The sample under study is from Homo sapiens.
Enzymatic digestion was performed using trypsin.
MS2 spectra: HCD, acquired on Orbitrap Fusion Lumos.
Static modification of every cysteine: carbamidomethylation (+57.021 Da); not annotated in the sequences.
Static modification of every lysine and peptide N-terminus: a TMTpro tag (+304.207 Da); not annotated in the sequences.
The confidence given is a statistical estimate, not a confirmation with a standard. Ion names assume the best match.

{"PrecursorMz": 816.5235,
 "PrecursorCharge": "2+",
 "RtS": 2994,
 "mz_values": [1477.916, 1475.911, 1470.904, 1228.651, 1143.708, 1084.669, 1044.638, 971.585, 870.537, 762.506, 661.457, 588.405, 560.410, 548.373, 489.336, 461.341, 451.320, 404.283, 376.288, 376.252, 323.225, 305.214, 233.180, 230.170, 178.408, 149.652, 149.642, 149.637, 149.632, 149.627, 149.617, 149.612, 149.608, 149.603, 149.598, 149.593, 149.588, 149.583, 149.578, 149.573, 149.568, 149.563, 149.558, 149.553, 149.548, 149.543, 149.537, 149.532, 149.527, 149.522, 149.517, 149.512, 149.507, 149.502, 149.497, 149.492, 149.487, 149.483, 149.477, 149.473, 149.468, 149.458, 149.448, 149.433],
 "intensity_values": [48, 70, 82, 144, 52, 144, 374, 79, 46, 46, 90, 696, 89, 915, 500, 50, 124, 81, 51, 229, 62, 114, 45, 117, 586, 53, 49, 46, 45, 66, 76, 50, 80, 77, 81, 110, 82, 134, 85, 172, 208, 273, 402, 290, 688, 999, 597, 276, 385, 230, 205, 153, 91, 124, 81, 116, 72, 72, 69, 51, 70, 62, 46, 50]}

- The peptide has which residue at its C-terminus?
  The residue is lysine (K).

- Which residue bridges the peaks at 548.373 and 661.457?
  The spacing comes out at 113.084. That corresponds to leucine or isoleucine (L/I), residue mass 113.084.

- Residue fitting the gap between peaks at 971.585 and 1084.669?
  The gap comes to 113.084. The residue that fits is leucine or isoleucine (L/I), residue mass 113.084.

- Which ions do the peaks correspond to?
  y1 (451.320), y2 (548.373), y3 (661.457), y4 (762.506), y7 (1044.638), y8 (1143.708), b1 (376.252), b2 (489.336), b3 (588.405), b6 (870.537), b7 (971.585), b8 (1084.669), a2 (461.341), a3 (560.410), cleaved tag (305.214)

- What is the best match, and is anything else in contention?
  ALVPANTLPK
Match confidence: 99%

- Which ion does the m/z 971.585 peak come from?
  m/z: 971.585 | Ion: b7 | Description: the first 7 residues (ALVPANT), charge 1+

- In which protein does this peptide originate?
  Disco-interacting protein 2 homolog A (DIP2A, Q14689), residues 893 to 902; number of other genes with the same peptide: 2.